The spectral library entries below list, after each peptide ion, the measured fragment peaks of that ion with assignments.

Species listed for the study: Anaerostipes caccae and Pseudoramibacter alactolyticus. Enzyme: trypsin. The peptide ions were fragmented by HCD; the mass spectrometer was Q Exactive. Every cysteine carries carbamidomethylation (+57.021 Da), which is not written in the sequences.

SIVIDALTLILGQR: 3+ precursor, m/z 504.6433
105.406 13
149.044 14
169.086 15
173.129 100 a(2)+
175.119 16 y(1)+
199.179 21
201.124 35 b(2)+
300.189 19 b(3)+
304.206 14
341.016 25
359.025 16
360.197 63 y(3)+
400.983 43
418.997 15
473.282 80 y(4)+
586.360 47 y(5)+
595.345 21
699.443 23 y(6)+
800.487 24 y(7)+
868.866 15
991.649 16
1141.105 15
Match probability: 0.99

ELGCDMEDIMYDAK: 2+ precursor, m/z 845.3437
120.081 8
124.766 5
125.170 5
129.065 6
129.102 32 y(1)-H2O+
129.109 5
130.086 11 y(1)-NH3+
133.043 20 imm C(cam)
136.075 17 imm Y
143.494 6
146.453 6
147.112 23 y(1)+
159.076 9 DA-CO internal
169.097 10
169.133 13
171.112 6 LG internal
173.128 10
175.119 14
181.097 8
185.164 13
187.071 7 DA internal
187.107 7
190.064 6 GC-CO internal
193.097 10
197.128 42
199.180 11
201.087 6
201.123 7 y(2)-NH3+
213.159 7
215.139 100 a(2)+
218.059 13 GC internal
218.150 39 y(2)+
225.123 42 b(2)-H2O+
226.082 10
227.175 9
228.134 13
229.117 7 DI internal
235.514 6
242.076 20
243.133 21 b(2)+
244.092 18
254.149 12
276.064 14 CD internal
282.145 14 b(3)-H2O+
298.140 13
299.172 24
327.203 10
333.086 39 GCD internal
333.176 34 y(3)+
351.165 10
376.118 9 DME internal
414.180 11
424.254 10
431.235 8
466.191 12
491.144 14 DMED internal
496.239 43 y(4)+
557.205 30 b(5)-H2O+
593.171 9
604.229 17
627.280 55 y(5)+
628.292 13
672.362 13
688.245 17 b(6)-H2O+
708.203 12
740.365 31 y(6)+
838.435 11
843.460 9
855.393 32 y(7)+
966.436 12 y(8)-H2O+
984.438 52 y(8)+
985.458 9
1072.512 10
1115.477 36 y(9)+
1215.609 10
1220.651 19
1230.498 55 y(10)+
1447.547 39 y(12)+
Match probability: 0.99

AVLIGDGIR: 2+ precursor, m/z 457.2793
69.070 1
70.066 8
72.077 2
72.081 49 imm V
74.061 2
83.061 1
84.045 4
84.081 8
85.077 2
86.061 1
86.097 100 imm L/I
87.056 2
97.048 1
98.072 1
100.076 1
101.071 13
102.055 3
103.087 1
104.053 2
110.072 2
115.050 1
115.087 1
116.071 1
117.066 2
117.999 1
120.081 4
129.103 8
130.086 1
136.076 3
140.081 1
141.102 1
141.113 1
143.118 36 a(2)+
147.113 4
157.096 1
158.092 2 y(1)-NH3+
159.114 1
171.113 32 b(2)+
173.129 1
175.119 12 y(1)+
185.130 1
185.165 49
187.109 1
199.181 13 LI-CO internal
213.160 24
227.175 4 LI internal
228.134 2
239.175 2
251.151 1
257.162 1
274.187 2
284.197 13 b(3)+
297.157 1
315.166 1
329.183 1
345.224 20 y(3)+
346.450 1
370.243 2
387.271 2
428.253 2
460.253 5 y(4)+
500.247 2 y(5)-NH3+
515.329 3
517.274 41 y(5)+
521.038 1
534.390 1
602.362 22
613.324 1
630.261 2
630.358 21 y(6)+
670.774 1
701.430 46
743.441 16 y(7)+
814.513 3
Match probability: 0.99

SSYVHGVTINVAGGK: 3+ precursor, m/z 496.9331
110.072 55 imm H
116.071 13
117.066 11
120.081 34
127.086 5
129.066 24 AG internal
129.102 100 y(1)-H2O+
130.086 29 y(1)-NH3+
131.118 6
136.076 84 imm Y
141.103 6
143.118 15
145.061 21
147.076 45 a(2)+
147.113 47 y(1)+
155.081 8
157.097 13 GV internal
157.134 10
159.092 12
159.113 51
162.055 6
162.654 5
173.128 6
175.072 24 b(2)+
175.120 7
177.102 13
186.124 21 y(2)-H2O+
187.071 7
187.108 17 y(2)-NH3+
187.144 12 TI-CO internal
195.088 17 HG internal
204.134 26 y(2)+
205.098 7
214.119 14 NV internal
215.139 14 TI internal
219.148 6
221.127 8
223.108 42 SY-CO internal
226.155 7
228.134 9 IN internal
235.145 18
235.333 6
237.135 9 VH internal
244.093 8
244.130 7 y(3)-NH3+
251.103 10 SY internal
258.144 7 GVT internal
261.155 52 y(3)+
262.139 10
266.162 7
273.626 6
288.203 9
294.155 15 VHG internal
322.146 6
329.180 6 TIN internal
332.158 6
332.194 71 y(4)+
351.170 11
351.679 8
377.193 9
400.197 16 YVH internal
431.261 20 y(5)+
441.244 6
446.743 6
450.239 13
451.220 6
457.225 6
487.231 6 SYVH internal
506.273 7
518.784 7
519.290 13
526.799 47 y(11)++
528.277 17 y(6)-NH3+
545.304 51 y(6)+
556.278 11
563.323 7
574.254 8 b(5)+
576.336 6 y(12)++
581.301 6
631.284 12 b(6)+
657.853 9 y(13)++
658.376 16 y(7)+
726.352 6
730.350 13 b(7)+
742.405 12 y(8)-NH3+
744.356 21
759.433 22 y(8)+
766.396 10
806.402 14
813.385 28 b(8)-H2O+
831.396 22 b(8)+
837.452 7
892.466 11
915.530 26 y(10)+
916.521 12
1005.491 6
1052.569 9 y(11)+
1053.586 7
1058.518 12 b(10)+
1123.362 6
Match probability: 0.99

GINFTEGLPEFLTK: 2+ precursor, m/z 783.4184
110.071 11
120.081 20 imm F
129.102 39 y(1)-H2O+
129.110 7
130.086 8 y(1)-NH3+
133.043 4
133.227 4
136.076 42
143.118 34 a(2)+
147.112 15 y(1)+
150.055 4
155.082 8
157.133 19
159.076 5
159.091 7
169.097 6
171.112 23 b(2)+
171.796 4
175.119 9
185.128 7
185.165 6
187.144 15 LT-CO internal
197.129 5 LT-H2O internal
199.107 9 PE-CO internal
199.181 11
200.102 7
200.139 6 IN-CO internal
201.033 5
201.124 6
207.114 9
211.144 7 LP internal
213.088 6
215.139 7 LT internal
227.103 30 PE internal
227.176 20
228.134 13 IN internal
234.124 25 NF-CO internal
235.108 10
242.112 8
242.150 6
244.130 10
244.166 7
245.112 32
248.160 17 y(2)+
257.162 8 a(3)+
258.089 7
261.125 5
261.156 17
262.117 15 NF internal
265.031 5
274.187 9
284.167 6
285.156 55 b(3)+
313.189 8
341.185 7
361.244 16 y(3)+
363.166 9 NFT internal
374.172 17 PEF internal
384.228 8
404.231 8
425.219 8
455.265 7
471.227 14
487.256 11 LPEF internal
503.869 6
508.315 20 y(4)+
516.248 7 b(5)-NH3+
584.319 8
598.335 13
604.122 9
645.319 9
663.314 8
722.368 8
734.409 100 y(6)+
738.646 8
774.395 10 precursor-H2O++
827.433 10
832.423 9 b(8)+
847.490 18 y(7)+
859.464 12
904.517 43 y(8)+
938.492 9
1033.559 49 y(9)+
1134.598 49 y(10)+
1226.589 19
1232.625 11
1281.666 20 y(11)+
1365.623 9
Match probability: 0.99